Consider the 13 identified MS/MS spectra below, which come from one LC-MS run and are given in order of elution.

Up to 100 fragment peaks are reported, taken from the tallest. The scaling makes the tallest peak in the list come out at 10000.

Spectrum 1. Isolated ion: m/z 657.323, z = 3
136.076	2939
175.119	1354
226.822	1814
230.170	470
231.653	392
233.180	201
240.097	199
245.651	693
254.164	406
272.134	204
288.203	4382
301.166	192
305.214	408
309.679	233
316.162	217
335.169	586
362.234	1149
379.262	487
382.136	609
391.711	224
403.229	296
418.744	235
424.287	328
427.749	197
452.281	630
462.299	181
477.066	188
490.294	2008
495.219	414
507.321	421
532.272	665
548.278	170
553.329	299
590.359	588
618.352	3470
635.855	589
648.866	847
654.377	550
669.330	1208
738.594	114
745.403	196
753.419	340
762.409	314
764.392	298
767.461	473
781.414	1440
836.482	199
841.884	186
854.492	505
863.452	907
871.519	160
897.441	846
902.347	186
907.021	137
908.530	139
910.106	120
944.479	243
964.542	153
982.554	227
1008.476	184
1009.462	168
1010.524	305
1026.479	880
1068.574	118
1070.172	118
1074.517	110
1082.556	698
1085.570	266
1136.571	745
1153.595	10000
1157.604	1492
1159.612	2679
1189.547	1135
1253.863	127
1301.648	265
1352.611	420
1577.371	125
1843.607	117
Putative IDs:
1. [TMTpro]-GQQYYEN[Deamidated]LHEDIR, 98%
Fragment matches: Imm-Y (136.076), y(1) (175.119), y(2) (288.203), tag ion (305.214), y(5)²⁺ (335.169), b(1) (362.234), int(HED) (382.136), y(6)²⁺ (391.711), y(3) (403.229), a(2) (462.299), b(2) (490.294), int(EN[Deamidated]LH) (495.219), y(4) (532.272), a(3) (590.359), b(3) (618.352), y(5) (669.330), a(4) (753.419), b(4)-NH3 (764.392), b(4) (781.414), b(11)²⁺ (841.884), y(7) (897.441), b(5) (944.479), y(8)-H2O (1008.476), y(8)-NH3 (1009.462), y(8) (1026.479), y(9) (1189.547), y(10) (1352.611)

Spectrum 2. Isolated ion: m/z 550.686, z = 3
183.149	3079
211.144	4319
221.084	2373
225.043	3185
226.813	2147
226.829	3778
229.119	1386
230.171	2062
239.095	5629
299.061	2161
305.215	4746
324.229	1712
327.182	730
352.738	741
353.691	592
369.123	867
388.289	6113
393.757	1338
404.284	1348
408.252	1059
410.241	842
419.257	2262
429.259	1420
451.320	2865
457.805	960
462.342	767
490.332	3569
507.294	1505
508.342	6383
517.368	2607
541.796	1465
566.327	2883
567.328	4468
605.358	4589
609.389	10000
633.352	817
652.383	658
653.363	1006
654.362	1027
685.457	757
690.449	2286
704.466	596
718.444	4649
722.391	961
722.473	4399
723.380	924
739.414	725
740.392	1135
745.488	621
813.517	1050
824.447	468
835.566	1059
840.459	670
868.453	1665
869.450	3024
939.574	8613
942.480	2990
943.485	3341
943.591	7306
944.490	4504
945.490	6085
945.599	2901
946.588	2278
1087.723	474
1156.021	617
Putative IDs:
1. LDGK[TMTpro]PLLTGK[TMTpro], 99%
Fragment matches: b(2) (229.119), tag ion (305.215), int(PLL) (324.229), y(4)-H2O²⁺ (352.738), b(5)²⁺ (408.252), y(1) (451.320), y(6)-H2O²⁺ (457.805), y(2)-H2O (490.332), y(2) (508.342), int(DGK[TMTpro]) (605.358), y(3) (609.389), a(4) (690.449), y(4)-H2O (704.466), b(4) (718.444), y(4) (722.473), y(5) (835.566)

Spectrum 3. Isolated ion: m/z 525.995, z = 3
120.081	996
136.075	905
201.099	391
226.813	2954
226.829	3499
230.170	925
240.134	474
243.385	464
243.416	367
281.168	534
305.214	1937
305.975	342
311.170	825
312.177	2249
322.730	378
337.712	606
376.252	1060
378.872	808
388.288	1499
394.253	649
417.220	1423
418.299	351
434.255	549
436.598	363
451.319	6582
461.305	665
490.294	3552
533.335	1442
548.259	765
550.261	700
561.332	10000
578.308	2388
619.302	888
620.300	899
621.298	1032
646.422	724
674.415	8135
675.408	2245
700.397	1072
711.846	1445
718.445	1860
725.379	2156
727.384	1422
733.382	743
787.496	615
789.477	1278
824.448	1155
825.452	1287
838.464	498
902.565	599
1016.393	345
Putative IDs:
1. [TMTpro]-ANALLAD[Dehydrated]GLK[TMTpro], 85%
Fragment matches: tag ion (305.214), b(1) (376.252), y(1) (451.319), b(2) (490.294), a(3) (533.335), b(3) (561.332), a(4) (646.422), b(4) (674.415), y(4) (718.445), b(5) (787.496), y(5) (789.477), y(6) (902.565)

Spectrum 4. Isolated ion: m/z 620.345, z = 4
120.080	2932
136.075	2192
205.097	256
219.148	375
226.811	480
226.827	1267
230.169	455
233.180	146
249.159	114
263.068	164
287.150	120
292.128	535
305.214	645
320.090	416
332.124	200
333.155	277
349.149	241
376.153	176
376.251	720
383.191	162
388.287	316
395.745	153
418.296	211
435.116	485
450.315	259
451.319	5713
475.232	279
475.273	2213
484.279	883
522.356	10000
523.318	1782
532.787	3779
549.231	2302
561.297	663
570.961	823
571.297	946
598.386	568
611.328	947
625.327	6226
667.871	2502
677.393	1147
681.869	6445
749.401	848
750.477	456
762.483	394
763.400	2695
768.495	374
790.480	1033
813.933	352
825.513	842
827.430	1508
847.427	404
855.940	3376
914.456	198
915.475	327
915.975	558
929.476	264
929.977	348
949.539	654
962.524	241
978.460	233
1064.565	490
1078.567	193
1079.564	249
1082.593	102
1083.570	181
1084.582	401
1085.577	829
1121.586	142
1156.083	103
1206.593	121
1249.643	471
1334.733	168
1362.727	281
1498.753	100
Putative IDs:
1. [TMTpro]-RYPLDN[Deamidated]GQLYQGFVAK[TMTpro], 99%
Fragment matches: Imm-F (120.080), Imm-Y (136.075), int(GF) (205.097), int(YQ) (292.128), tag ion (305.214), int(QGF) (333.155), int(YQG) (349.149), y(1) (451.319), b(5)²⁺ (475.273), y(2) (522.356), b(6)²⁺ (532.787), b(7)²⁺ (561.297), b(8)²⁺ (625.327), b(9)²⁺ (681.869), y(4)-H2O (750.477), b(10)²⁺ (763.400), y(4) (768.495), y(5) (825.513), b(11)²⁺ (827.430), b(12)-NH3²⁺ (847.427), b(12)²⁺ (855.940), b(13)²⁺ (929.476), b(13)²⁺ M+1 (929.977), b(5) (949.539), b(6) (1064.565), b(7) (1121.586), b(8) (1249.643), a(9) (1334.733), b(9) (1362.727)

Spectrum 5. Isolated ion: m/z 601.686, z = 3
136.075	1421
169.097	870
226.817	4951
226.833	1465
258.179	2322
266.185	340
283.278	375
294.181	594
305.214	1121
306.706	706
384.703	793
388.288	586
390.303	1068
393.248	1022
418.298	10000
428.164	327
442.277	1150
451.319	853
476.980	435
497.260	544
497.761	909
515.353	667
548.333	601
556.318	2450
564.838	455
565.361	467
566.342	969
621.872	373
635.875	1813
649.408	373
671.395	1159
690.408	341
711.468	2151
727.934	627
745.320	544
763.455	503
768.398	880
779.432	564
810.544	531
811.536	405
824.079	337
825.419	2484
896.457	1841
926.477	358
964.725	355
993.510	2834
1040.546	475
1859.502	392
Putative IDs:
1. [TMTpro]-LPPVVPAGPN[Deamidated]NPLGR, 98%
Fragment matches: int(PA) (169.097), int(PPV) (294.181), tag ion (305.214), y(7)²⁺ (384.703), a(1) (390.303), int(PPVV) (393.248), b(1) (418.298), y(4) (442.277), y(10)²⁺ (497.260), b(2) (515.353), y(5) (556.318), b(4) (711.468), y(7) (768.398), b(5) (810.544), y(8) (825.419), y(9) (896.457), y(10) (993.510)

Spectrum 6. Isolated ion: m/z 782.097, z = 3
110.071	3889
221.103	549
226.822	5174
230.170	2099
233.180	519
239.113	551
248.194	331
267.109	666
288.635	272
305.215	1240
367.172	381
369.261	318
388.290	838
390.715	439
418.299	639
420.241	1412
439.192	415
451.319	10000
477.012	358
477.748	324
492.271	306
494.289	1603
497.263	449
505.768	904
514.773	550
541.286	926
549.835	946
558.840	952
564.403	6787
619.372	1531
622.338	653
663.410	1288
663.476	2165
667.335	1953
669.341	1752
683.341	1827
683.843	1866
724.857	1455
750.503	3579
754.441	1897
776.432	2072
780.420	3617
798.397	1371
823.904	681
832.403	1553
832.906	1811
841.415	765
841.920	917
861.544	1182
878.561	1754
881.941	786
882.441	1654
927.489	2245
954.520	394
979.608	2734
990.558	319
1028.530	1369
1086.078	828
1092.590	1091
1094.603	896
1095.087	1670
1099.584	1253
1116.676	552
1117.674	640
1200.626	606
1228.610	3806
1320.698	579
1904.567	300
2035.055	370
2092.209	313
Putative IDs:
1. [TMTpro]-DGW[Trp->Kynurenin]LFTAEHTQSVLK[TMTpro], 90%
Fragment matches: Imm-H (110.071), int(HT-H2O) (221.103), int(HT) (239.113), int(EH) (267.109), tag ion (305.215), int(HTQ) (367.172), b(1) (420.241), int(TAEH) (439.192), y(1) (451.319), y(7)-H2O²⁺ (549.835), y(7)²⁺ (558.840), y(2) (564.403), y(3) (663.476), b(3) (667.335), b(9)²⁺ (683.341), b(9)²⁺ M+1 (683.843), b(10)-H2O²⁺ (724.857), y(4) (750.503), b(4) (780.420), b(12)-H2O²⁺ (832.403), b(12)-H2O²⁺ M+1 (832.906), b(12)²⁺ (841.415), b(12)²⁺ M+1 (841.920), y(5) (878.561), b(13)-H2O²⁺ (881.941), b(13)-H2O²⁺ M+1 (882.441), b(5) (927.489), y(14)-NH3²⁺ (954.520), y(6) (979.608), b(6) (1028.530), y(7) (1116.676), y(7) M+1 (1117.674), a(8) (1200.626), b(8) (1228.610)

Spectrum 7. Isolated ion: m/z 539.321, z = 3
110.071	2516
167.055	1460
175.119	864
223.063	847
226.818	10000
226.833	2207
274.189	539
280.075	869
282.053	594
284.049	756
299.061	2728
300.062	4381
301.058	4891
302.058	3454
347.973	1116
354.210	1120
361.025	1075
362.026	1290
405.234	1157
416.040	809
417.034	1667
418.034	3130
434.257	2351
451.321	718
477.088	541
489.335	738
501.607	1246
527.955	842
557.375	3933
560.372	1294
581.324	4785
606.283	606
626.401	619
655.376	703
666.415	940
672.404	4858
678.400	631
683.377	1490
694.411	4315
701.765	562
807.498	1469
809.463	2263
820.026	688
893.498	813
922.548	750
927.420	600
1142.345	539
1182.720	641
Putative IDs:
1. [TMTpro]-EFLIHN[Deamidated]GLLVR, 99%
Fragment matches: Imm-H (110.071), y(1) (175.119), y(2) (274.189), y(7)²⁺ (405.234), b(1) (434.257), y(5) (557.375), b(2) (581.324), y(6)-NH3 (655.376), a(3) (666.415), y(6) (672.404), b(3) (694.411), b(4) (807.498), y(7) (809.463), y(8) (922.548)

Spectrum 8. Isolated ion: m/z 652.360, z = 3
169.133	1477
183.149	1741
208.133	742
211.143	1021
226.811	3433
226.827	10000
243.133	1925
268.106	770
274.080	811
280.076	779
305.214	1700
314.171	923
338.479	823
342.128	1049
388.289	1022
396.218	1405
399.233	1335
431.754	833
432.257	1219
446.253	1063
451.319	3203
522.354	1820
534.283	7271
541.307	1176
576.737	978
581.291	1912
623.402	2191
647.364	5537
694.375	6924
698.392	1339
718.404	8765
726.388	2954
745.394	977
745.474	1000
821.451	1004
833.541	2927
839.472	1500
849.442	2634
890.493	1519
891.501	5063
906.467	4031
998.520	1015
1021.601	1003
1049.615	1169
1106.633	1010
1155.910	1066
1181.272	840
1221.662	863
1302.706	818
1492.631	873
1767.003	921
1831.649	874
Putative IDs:
1. [TMTpro]-NDIAMGPLINAAALE[Dehydrated]R, 85%
Fragment matches: tag ion (305.214), y(3) (399.233), b(2) (534.283), y(5) (541.307), b(3) (647.364), b(4) (718.404), y(7) (726.388), y(8)-H2O (821.451), y(8) (839.472), b(5) (849.442), b(6) (906.467), y(10) (1049.615), y(11) (1106.633)

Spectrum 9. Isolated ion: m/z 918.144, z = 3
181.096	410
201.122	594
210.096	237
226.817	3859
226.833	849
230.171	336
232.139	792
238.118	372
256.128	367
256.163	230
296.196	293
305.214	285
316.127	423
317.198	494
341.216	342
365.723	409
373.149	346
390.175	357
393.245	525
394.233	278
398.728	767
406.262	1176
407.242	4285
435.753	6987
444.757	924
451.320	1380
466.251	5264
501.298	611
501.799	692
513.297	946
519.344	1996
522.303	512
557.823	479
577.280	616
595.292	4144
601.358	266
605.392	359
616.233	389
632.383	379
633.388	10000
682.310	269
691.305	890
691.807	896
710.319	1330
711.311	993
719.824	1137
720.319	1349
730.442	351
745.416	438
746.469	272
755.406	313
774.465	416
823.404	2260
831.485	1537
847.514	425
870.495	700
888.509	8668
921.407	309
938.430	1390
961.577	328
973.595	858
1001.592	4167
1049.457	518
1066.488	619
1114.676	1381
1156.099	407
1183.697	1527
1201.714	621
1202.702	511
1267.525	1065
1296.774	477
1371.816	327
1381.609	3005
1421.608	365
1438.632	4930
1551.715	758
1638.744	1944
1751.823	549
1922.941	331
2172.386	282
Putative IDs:
1. [TMTpro]-TINPTGIISIGPW[Dioxidation]QDLDEPHGR, 90%
Fragment matches: int(IS) (201.122), y(2) (232.139), int(PTG-H2O) (238.118), int(PTG) (256.128), tag ion (305.214), int(PW[Dioxidation]) (316.127), int(GPW[Dioxidation]) (373.149), b(1) (406.262), y(4) (466.251), b(2) (519.344), y(5)-H2O (577.280), y(5) (595.292), a(3) (605.392), b(3) (633.388), y(11)²⁺ (691.305), y(11)²⁺ M+1 (691.807), y(6) (710.319), y(12)-NH3²⁺ (711.311), y(12)²⁺ (719.824), b(4) (730.442), y(7) (823.404), b(5) (831.485), b(6)-H2O (870.495), b(6) (888.509), y(8)-NH3 (921.407), y(8) (938.430), a(7) (973.595), b(7) (1001.592), y(9)-NH3 (1049.457), y(9) (1066.488), b(8) (1114.676), b(9)-H2O (1183.697), b(9) (1201.714), y(10)-NH3 (1267.525), b(10)-H2O (1296.774), b(11) (1371.816), y(11) (1381.609), y(12)-NH3 (1421.608), y(12) (1438.632), y(13) (1551.715), y(14) (1638.744), y(15) (1751.823)

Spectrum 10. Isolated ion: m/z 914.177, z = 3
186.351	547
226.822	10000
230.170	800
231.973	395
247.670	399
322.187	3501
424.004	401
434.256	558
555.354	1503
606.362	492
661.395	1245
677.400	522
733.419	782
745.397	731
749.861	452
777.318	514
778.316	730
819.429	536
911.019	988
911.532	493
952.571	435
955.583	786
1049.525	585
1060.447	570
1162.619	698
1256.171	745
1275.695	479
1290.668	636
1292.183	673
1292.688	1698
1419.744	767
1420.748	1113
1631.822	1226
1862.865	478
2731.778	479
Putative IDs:
1. [TMTpro]-GLMAK[TMTpro]PDGSIIETPITAN[Deamidated]FR, 98%
Fragment matches: y(2) (322.187), b(5)²⁺ (555.354), b(3) (606.362), b(7)²⁺ (661.395), b(4) (677.400), b(9)²⁺ (733.419), y(7) (819.429), b(12)²⁺ (911.019), y(9) (1049.525), y(10) (1162.619), y(11) (1275.695), y(13) (1419.744), y(13) M+1 (1420.748), y(15) (1631.822)

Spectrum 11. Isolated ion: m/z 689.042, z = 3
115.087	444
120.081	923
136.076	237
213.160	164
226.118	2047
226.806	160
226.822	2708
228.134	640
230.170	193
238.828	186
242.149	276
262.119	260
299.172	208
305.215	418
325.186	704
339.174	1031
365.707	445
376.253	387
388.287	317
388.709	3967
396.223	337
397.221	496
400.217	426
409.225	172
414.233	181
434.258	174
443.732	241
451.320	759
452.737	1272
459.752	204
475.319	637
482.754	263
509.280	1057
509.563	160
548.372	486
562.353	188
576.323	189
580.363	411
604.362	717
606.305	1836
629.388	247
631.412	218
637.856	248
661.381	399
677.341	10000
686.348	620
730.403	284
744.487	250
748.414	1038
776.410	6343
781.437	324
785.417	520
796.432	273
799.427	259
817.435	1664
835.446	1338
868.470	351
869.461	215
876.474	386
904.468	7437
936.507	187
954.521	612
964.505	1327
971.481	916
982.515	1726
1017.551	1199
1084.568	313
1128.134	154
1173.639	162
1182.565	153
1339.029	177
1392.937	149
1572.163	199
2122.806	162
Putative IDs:
1. [TMTpro]-MSYVEGLLSSNQ[Deamidated]K[TMTpro], 85%
Fragment matches: Imm-Y (136.076), tag ion (305.215), y(1) (451.320), y(2)-H2O (562.353), y(2) (580.363), b(3) (686.348), y(4) (781.437), b(4) (785.417), y(5) (868.470), b(6) (971.481), b(7) (1084.568)

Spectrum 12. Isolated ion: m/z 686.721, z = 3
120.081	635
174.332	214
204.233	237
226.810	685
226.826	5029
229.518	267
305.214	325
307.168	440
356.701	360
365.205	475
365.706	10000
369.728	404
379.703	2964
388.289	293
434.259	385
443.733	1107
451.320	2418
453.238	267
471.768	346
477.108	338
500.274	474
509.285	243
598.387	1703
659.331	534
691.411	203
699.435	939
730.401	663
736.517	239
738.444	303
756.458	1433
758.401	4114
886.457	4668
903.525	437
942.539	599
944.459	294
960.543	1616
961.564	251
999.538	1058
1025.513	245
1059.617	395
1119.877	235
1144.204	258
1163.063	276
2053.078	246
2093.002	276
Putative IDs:
1. [TMTpro]-EGD[Dehydrated]AVQLVGFGTFK[TMTpro], 85%
Fragment matches: Imm-F (120.081), tag ion (305.214), y(4)-H2O²⁺ (369.728), b(1) (434.259), y(1) (451.320), y(6)-H2O²⁺ (471.768), y(2) (598.387), b(4) (659.331), y(10)-H2O²⁺ (691.411), y(3) (699.435), a(5) (730.401), y(4)-H2O (738.444), y(4) (756.458), b(5) (758.401), b(6) (886.457), y(5) (903.525), y(6)-H2O (942.539), y(6) (960.543), b(7) (999.538), y(7) (1059.617)

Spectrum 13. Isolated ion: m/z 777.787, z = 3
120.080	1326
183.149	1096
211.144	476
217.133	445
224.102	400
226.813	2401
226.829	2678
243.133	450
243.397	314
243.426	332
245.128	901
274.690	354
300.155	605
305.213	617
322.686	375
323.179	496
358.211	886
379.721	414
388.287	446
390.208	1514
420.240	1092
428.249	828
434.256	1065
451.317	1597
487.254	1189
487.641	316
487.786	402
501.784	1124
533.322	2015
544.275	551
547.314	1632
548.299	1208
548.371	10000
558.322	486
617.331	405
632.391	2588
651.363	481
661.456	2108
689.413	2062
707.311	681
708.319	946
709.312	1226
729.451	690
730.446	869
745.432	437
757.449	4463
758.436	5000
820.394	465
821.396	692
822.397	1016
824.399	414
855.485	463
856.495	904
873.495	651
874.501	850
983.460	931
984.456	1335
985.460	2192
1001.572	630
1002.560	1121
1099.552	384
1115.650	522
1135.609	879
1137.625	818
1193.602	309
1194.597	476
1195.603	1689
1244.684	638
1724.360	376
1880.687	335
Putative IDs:
1. [TMTpro]-N[Deamidated]QPLPFLEGAGQIIPK[TMTpro], 98%
Fragment matches: Imm-F (120.080), y(2)²⁺ (274.690), int(LEG) (300.155), tag ion (305.213), int(LPF) (358.211), b(1) (420.240), y(1) (451.317), int(PFLE) (487.254), int(PFLEG) (544.275), b(2) (548.299), y(2) (548.371), y(3) (661.456), a(4) (730.446), b(4) (758.436), b(5) (855.485), b(6) (1002.560), b(7) (1115.650), b(8) (1244.684)

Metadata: Digestion protease: trypsin. Run on Orbitrap Fusion Lumos.